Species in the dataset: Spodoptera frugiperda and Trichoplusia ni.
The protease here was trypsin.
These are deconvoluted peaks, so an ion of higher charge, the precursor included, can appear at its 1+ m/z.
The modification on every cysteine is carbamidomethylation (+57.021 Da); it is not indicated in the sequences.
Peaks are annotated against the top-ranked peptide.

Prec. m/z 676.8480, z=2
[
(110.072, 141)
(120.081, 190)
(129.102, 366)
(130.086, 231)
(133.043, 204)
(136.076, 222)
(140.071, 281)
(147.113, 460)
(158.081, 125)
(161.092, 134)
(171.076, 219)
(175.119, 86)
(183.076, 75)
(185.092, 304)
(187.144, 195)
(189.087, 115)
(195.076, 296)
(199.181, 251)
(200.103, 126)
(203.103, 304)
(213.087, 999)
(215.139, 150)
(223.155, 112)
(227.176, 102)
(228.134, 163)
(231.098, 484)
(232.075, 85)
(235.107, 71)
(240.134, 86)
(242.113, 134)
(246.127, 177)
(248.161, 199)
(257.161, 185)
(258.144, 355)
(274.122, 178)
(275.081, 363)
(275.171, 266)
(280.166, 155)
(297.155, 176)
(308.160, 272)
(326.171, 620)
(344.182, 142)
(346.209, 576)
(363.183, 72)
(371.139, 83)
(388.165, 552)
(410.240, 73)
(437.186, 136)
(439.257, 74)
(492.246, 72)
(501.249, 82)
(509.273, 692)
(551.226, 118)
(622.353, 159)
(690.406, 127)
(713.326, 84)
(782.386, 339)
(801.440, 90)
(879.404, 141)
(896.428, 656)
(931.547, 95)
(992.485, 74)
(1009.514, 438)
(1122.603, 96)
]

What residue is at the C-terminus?
The residue is lysine (K).

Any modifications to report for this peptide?
None.

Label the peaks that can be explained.
y1 = 147.113, y2 = 275.171, y3 = 346.209, y4 = 509.273, y5 = 622.353, y6 = 782.386, y7 = 896.428, y8 = 1009.514, y9 = 1122.603, b2 = 231.098, b3 = 344.182, y1-H2O = 129.102, y1-NH3 = 130.086, y2-H2O = 257.161, y2-NH3 = 258.144, y4-NH3 = 492.246, y7-NH3 = 879.404, y8-NH3 = 992.485, b2-H2O = 213.087, b3-H2O = 326.171, b4-H2O = 439.257, b6-H2O = 713.326, a2 = 203.103, TI-CO internal = 187.144, IL-CO internal = 199.181, AQ internal = 200.103, TI internal = 215.139, IL internal = 227.176, LN internal = 228.134, YA internal = 235.107, CI-CO internal = 246.127, CI internal = 274.122, NC internal = 275.081, LNC internal = 388.165, CIY internal = 437.186, ILNC internal = 501.249, NCIY internal = 551.226, immonium C(cam) = 133.043, immonium Y = 136.076

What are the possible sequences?
ETILNCIYAQK
Confidence: almost certain
Alternatives: none found

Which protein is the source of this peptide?
Histone deacetylase 6 isoform X1 (LOC118273545, A0A9R0EZ38, Spodoptera frugiperda), residues 424 to 434.

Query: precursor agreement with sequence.
The calculated m/z is 676.8476, so the error is +0.6 ppm.

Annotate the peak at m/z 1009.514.
Identity of m/z 1009.514: y8 - the last 8 residues (LNCIYAQK), charge 1+.